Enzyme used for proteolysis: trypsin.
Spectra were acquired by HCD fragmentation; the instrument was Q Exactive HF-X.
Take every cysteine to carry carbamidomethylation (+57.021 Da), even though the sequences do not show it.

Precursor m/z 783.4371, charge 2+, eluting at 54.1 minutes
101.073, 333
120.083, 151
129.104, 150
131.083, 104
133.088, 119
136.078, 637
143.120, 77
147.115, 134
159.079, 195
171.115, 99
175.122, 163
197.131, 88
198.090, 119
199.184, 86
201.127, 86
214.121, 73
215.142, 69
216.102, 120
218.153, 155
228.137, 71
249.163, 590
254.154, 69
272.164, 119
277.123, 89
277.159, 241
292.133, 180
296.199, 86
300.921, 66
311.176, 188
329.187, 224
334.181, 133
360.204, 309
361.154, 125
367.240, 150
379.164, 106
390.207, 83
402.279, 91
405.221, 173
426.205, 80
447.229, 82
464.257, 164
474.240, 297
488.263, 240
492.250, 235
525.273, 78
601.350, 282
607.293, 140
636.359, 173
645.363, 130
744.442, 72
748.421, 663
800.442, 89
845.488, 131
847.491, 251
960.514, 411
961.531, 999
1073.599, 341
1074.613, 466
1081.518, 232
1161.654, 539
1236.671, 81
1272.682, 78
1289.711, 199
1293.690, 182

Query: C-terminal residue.
The residue is arginine (R).

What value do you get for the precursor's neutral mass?
1564.860 Da; that is (m/z − 1.00728) times 2.

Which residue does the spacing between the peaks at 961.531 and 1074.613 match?
That is a gap of 113.082, so it matches leucine or isoleucine (L/I) (residue mass 113.084).

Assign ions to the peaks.
175.122 = y1; 360.204 = y3; 488.263 = y4; 601.350 = y5; 748.421 = y6; 847.491 = y7; 961.531 = y8; 1074.613 = y9; 1161.654 = y10; 1289.711 = y11; 645.363 = y11^2; 277.159 = b2; 405.221 = b3; 492.250 = b4; 1272.682 = y11-17; 636.359 = y11-18^2; 474.240 = b4-18; 800.442 = b7-18; 249.163 = a2; 464.257 = a4; 198.090 = int. QS-18; 201.127 = int. SI; 214.121 = int. NV; 216.102 = int. QS; 228.137 = int. IN; 292.133 = int. YQ; 361.154 = int. YQS-18; 379.164 = int. YQS; 101.073 = imm(Q); 120.083 = imm(F); 136.078 = imm(Y)

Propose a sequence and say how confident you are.
LYQSINVFLQGQR, 99%
Probable co-eluting peptide: SALGYIDTVNEAIAK (2+), giving 147.115 = y1; 159.079 = b2; 218.153 = y2; 272.164 = b3; 329.187 = b4; 402.279 = y4; 845.488 = y8; 960.514 = y9; 1073.599 = y10; 1236.671 = y11; 1293.690 = y12